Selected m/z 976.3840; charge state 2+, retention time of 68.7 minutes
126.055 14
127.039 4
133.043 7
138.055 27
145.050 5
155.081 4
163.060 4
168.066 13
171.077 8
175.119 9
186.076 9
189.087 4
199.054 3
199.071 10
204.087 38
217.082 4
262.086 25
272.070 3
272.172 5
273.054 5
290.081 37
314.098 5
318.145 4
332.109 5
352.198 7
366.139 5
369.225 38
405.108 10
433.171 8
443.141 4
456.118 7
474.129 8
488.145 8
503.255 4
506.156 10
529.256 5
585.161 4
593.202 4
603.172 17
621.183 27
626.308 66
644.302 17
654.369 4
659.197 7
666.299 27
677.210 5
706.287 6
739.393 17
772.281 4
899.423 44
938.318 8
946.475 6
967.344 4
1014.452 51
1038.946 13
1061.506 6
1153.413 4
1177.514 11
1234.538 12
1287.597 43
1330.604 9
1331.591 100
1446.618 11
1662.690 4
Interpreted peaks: 133.04: a1+, 155.08: int PG, 175.12: y1+, 189.09: int N[Deamidated]T-CO, 199.07: int N[Deamidated]T-H2O, 217.08: int N[Deamidated]T, 262.09: a2+, 272.07: b2-H2O+, 272.17: y2+, 290.08: b2+, 314.10: int N[Deamidated]TD-H2O, 318.15: int PGY, 332.11: int N[Deamidated]TD, 352.20: y3-NH3+, 369.23: y3+, 405.11: b3+, 433.17: int DPGY, 488.15: b4-H2O+, 506.16: b4+, 529.26: y4+, 593.20: int PGYN[Deamidated]C[Carbamidomethyl], 603.17: b5-H2O+, 621.18: b5+, 626.31: y5+, 666.30: y11++, 706.29: int PGYN[Deamidated]C[Carbamidomethyl]L, 739.39: y6+, 899.42: y7+, 938.32: b8+, 1014.45: y8+, 1177.51: y9+, 1234.54: y10+, 1331.59: y11+, 1446.62: y12+, 1662.69: y14+
Proposed sequence: C[Carbamidomethyl]EN[Deamidated]TDPGYN[Deamidated]C[Carbamidomethyl]LPC[Carbamidomethyl]PPR
Assignment confidence: 0.99
Modified residues: carbamidomethylation on C1, deamidation on N3, deamidation on N9, carbamidomethylation on C10 and carbamidomethylation on C13
Molecular formula: C79H118N22O30S3
Theoretical neutral mass: 1950.7546 Da
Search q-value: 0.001
Protein match: Thrombospondin-1 (THBS1, P07996)
Location: 608-623
Precursor neutral mass: 1950.753 Da
Order not fixed by the main ion series: C1-E2

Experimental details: Derived from Homo sapiens. Conditions of this sample: material: intervertebral disc; extract: 4M guanidine hydrochloride extract, tryptic peptides; fraction: high pH reversed-phase fraction 2. Protease: trypsin. Instrument = Orbitrap Fusion Lumos; fragmentation = HCD.